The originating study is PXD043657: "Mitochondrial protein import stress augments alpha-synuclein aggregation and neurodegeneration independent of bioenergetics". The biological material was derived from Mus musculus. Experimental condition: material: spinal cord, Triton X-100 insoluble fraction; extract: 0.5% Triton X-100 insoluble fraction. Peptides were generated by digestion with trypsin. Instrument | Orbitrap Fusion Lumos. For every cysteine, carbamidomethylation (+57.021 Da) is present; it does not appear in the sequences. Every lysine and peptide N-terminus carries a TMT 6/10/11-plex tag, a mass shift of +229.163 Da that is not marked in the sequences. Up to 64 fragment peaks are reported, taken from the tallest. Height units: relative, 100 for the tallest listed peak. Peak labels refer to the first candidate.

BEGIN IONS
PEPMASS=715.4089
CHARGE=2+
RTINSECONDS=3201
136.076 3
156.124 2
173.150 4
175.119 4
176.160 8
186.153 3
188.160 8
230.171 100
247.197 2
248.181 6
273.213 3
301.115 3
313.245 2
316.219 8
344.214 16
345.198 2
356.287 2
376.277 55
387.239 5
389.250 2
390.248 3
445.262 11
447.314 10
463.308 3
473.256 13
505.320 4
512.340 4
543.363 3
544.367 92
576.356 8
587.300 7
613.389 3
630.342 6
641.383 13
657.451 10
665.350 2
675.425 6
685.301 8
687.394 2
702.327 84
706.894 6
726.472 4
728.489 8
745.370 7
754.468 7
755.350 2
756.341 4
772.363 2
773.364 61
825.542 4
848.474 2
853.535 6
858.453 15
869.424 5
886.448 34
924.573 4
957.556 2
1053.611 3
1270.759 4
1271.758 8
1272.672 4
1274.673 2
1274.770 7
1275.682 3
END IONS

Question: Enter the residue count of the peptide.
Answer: 9 residues long.

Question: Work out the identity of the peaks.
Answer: {"230.171": "cleaved tag", "544.367": "y3", "702.327": "b4", "773.364": "b5", "376.277": "y1", "886.448": "b6", "344.214": "b1", "858.453": "a6", "473.256": "b2", "445.262": "a2", "447.314": "y2", "657.451": "y4", "316.219": "a1", "728.489": "y5", "685.301": "b4-NH3", "745.370": "a5", "587.300": "b3", "706.894": "precursor-NH3^2", "869.424": "b6-NH3", "756.341": "b5-NH3", "301.115": "int NDA", "957.556": "y7", "755.350": "b5-H2O"}

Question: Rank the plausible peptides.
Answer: NENDAIPAK, probability 99%